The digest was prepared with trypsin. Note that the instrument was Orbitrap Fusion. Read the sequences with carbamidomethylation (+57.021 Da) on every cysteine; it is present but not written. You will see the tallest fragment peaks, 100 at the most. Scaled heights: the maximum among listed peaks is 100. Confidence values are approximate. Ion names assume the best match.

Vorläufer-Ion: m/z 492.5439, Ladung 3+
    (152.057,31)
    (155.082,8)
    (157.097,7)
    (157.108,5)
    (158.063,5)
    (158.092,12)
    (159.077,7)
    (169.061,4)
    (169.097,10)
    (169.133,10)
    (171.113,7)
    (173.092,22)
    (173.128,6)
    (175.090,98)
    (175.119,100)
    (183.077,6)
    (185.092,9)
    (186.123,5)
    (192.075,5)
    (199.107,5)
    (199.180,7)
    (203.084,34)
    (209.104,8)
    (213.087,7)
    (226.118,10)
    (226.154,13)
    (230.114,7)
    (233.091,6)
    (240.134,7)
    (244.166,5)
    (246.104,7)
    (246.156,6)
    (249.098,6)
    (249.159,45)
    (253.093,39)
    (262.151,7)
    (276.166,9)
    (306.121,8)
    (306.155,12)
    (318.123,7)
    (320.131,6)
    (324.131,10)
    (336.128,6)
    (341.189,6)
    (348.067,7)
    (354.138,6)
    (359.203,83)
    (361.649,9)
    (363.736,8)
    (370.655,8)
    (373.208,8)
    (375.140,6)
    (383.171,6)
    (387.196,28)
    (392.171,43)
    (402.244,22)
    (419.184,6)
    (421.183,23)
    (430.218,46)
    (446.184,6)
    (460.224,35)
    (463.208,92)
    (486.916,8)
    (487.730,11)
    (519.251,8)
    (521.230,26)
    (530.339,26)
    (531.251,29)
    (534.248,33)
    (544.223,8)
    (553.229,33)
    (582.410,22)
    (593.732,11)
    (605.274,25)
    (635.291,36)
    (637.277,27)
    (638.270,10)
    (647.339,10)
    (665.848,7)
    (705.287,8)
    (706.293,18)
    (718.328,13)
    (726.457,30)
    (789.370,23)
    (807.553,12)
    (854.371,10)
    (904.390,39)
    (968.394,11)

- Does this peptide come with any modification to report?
  Yes - oxidation on M8.

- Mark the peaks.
  157.108 is y1-H2O; 158.092 is y1-NH3; 175.090 is a2; 175.119 is y1; 203.084 is b2; 240.134 is int APA; 306.155 is int PAH; 318.123 is y2-NH3; 324.131 is int AHD; 375.140 is y3-NH3; 392.171 is y3; 421.183 is int PAHD; 446.184 is y4-NH3; 463.208 is y4; 521.230 is y10-CH4SO 2+; 534.248 is y5; 544.223 is y10-H2O 2+; 553.229 is y10 2+; 605.274 is y12-CH4SO 2+; 635.291 is y6; 637.277 is y12 2+; 718.328 is y7-CH4SO; 789.370 is y8-CH4SO; 904.390 is y9-CH4SO; 968.394 is y9

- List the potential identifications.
  MAPAHDAM(+15.99)TAAGCR - firm, 99%
Likely interfering peptide: KRVVVPKPGAGKPSAGGSSPAGDPSR [z=5] - 262.151 is y2; 359.203 is y3; 531.251 is y5; 582.410 is b5; 807.553 is b7